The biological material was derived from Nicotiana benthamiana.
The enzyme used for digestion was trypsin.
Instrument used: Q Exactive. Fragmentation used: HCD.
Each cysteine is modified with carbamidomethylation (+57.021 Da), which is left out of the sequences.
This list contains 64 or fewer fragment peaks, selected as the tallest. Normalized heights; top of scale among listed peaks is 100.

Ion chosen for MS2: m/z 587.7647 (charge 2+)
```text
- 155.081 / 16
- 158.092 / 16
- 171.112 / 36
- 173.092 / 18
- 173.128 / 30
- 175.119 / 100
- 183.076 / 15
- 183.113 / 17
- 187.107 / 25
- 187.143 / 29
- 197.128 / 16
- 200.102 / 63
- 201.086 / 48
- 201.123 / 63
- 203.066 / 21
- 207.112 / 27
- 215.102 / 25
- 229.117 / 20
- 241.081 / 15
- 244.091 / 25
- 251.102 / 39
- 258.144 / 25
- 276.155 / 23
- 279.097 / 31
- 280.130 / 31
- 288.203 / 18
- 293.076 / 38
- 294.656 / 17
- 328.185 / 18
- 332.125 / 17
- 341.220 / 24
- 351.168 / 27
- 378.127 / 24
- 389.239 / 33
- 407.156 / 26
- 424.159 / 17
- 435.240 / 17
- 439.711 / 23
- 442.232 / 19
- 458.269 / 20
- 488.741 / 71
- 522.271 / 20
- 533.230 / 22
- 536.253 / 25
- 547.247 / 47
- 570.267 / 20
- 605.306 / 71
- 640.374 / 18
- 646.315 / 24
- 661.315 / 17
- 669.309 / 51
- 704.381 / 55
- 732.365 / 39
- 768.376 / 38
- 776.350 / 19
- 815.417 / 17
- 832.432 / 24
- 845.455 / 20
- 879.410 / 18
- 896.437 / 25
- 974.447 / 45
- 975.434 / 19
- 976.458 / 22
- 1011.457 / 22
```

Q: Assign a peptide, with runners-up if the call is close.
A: YDQVM[Oxidation]SM[Oxidation]IR - 99%

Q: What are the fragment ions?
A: y1-17 158.092, y1 175.119, a2 251.102, b2 279.097, y2 288.203, b3 407.156, y3 435.240, y7-18^2 439.711, y4-64 458.269, y4 522.271, y5-64 605.306, y5 669.309, y6-64 704.381, y6 768.376, y7-64 832.432, y7-17 879.410, y7 896.437, y8 1011.457

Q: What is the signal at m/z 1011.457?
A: The signal at m/z 1011.457 corresponds to y8, namely the last 8 residues (DQVMSMIR), charge 1+.

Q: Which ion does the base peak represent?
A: Peak at m/z 175.119, assigned y1: the last residue (R), charge 1+.